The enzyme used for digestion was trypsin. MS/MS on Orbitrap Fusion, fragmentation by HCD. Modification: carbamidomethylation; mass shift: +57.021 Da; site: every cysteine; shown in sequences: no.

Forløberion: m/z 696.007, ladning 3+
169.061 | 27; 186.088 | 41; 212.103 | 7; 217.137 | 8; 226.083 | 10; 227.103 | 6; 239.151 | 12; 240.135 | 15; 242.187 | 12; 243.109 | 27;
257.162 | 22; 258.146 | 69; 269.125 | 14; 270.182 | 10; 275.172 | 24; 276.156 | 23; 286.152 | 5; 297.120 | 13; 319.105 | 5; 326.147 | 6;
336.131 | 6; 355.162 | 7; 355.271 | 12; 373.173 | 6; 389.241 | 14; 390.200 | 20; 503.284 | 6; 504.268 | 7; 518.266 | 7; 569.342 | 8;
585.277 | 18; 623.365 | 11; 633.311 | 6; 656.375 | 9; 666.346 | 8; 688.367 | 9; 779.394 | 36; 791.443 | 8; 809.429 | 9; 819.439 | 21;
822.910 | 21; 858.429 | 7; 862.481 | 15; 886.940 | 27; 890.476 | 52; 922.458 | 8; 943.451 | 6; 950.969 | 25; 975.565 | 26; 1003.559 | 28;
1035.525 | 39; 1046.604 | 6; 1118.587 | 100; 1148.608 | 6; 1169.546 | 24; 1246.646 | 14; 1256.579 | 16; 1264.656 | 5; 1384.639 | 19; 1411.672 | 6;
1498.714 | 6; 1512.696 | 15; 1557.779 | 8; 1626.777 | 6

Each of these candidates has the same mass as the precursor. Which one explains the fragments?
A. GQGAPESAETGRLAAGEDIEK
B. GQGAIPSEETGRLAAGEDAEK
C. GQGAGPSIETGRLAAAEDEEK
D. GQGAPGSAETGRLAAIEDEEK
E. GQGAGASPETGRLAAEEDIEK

E - GQGAGASPETGRLAAEEDIEK. Matched fragment ions of the b and y series: 9 for A, 6 for B, 7 for C, 7 for D and 14 for E.

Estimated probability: 0.99
Peak identities:
* 169.061 = b(2)-NH3
* 186.088 = b(2)
* 226.083 = b(3)-NH3
* 243.109 = b(3)
* 258.146 = y(2)-H2O
* 276.156 = y(2)
* 297.120 = b(4)-NH3
* 389.241 = y(3)
* 504.268 = y(4)
* 633.311 = y(5)
* 666.346 = y(12)^2+
* 779.394 = y(14)^2+
* 822.910 = y(15)^2+
* 858.429 = y(16)^2+
* 886.940 = y(17)^2+
* 922.458 = y(18)^2+
* 950.969 = y(19)^2+
* 1557.779 = y(14)
Probable second peptide in the scan: LKLPEGEPITHR/2 at m/z 695.40, with b(2) 242.187, b(3) 355.271, y(5) 623.365, y(7) 809.429, y(9) 1035.525, y(10) 1148.608